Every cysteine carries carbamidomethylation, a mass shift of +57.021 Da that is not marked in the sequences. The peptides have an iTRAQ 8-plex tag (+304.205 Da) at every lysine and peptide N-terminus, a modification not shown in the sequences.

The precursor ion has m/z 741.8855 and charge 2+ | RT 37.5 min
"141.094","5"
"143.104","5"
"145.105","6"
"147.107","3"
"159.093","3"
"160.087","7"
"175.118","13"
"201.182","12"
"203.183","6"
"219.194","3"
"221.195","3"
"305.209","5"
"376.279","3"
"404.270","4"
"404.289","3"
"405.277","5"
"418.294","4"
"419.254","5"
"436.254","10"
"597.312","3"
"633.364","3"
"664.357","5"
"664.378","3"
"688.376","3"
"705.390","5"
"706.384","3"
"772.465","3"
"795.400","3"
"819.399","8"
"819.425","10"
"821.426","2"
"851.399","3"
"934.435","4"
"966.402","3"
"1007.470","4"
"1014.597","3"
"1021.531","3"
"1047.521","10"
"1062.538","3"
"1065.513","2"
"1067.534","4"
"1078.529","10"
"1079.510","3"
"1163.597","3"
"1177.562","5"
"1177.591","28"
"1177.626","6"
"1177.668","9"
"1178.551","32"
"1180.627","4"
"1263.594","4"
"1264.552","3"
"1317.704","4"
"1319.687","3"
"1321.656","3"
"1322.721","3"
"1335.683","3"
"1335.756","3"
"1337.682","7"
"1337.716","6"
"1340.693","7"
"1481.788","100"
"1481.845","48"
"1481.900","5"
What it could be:
1) MIDMLAANSGR: 0.90
Elemental formula: C54[13C]7H107N18[15N]O19S2
Calculated monoisotopic mass: 1481.7637 Da
Mass error: -4.9 ppm
Bond coverage: 5 of 10
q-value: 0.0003
Precursor neutral mass: 1481.756 Da
Residues whose order the peaks leave open: L5-G10
Peak labels:
"141.094","5" [none]
"143.104","5" [none]
"145.105","6" [none]
"147.107","3" [none]
"159.093","3" [none]
"160.087","7" [none]
"175.118","13" [y1]
"201.182","12" [none]
"203.183","6" [none]
"219.194","3" [none]
"221.195","3" [none]
"305.209","5" [cleaved tag]
"376.279","3" [none]
"404.270","4" [none]
"404.289","3" [none]
"405.277","5" [none]
"418.294","4" [none]
"419.254","5" [none]
"436.254","10" [b1]
"597.312","3" [none]
"633.364","3" [none]
"664.357","5" [b3]
"664.378","3" [none]
"688.376","3" [y7]
"705.390","5" [none]
"706.384","3" [none]
"772.465","3" [none]
"795.400","3" [b4]
"819.399","8" [none]
"819.425","10" [y8]
"821.426","2" [none]
"851.399","3" [none]
"934.435","4" [y9]
"966.402","3" [none]
"1007.470","4" [none]
"1014.597","3" [none]
"1021.531","3" [none]
"1047.521","10" [y10]
"1062.538","3" [none]
"1065.513","2" [none]
"1067.534","4" [none]
"1078.529","10" [none]
"1079.510","3" [none]
"1163.597","3" [none]
"1177.562","5" [none]
"1177.591","28" [none]
"1177.626","6" [none]
"1177.668","9" [none]
"1178.551","32" [none]
"1180.627","4" [none]
"1263.594","4" [none]
"1264.552","3" [none]
"1317.704","4" [none]
"1319.687","3" [none]
"1321.656","3" [none]
"1322.721","3" [none]
"1335.683","3" [none]
"1335.756","3" [none]
"1337.682","7" [none]
"1337.716","6" [none]
"1340.693","7" [none]
"1481.788","100" [none]
"1481.845","48" [none]
"1481.900","5" [none]

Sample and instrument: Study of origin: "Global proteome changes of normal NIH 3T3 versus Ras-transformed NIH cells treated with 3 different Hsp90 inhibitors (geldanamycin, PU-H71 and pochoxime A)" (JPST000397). In terms of species, the sample is from Mus musculus. Conditions of this sample: material: cultured fibroblast cells; time: 24 h treatment; medium: DMEM with 10% fetal bovine serum; mixed in run: normal NIH-3T3 and Ras-transformed NIH-3T3 cells treated with vehicle (DMSO), geldanamycin, PU-H71 or pochoxime A. Proteins were cut into peptides with trypsin. Acquired on TripleTOF 5600.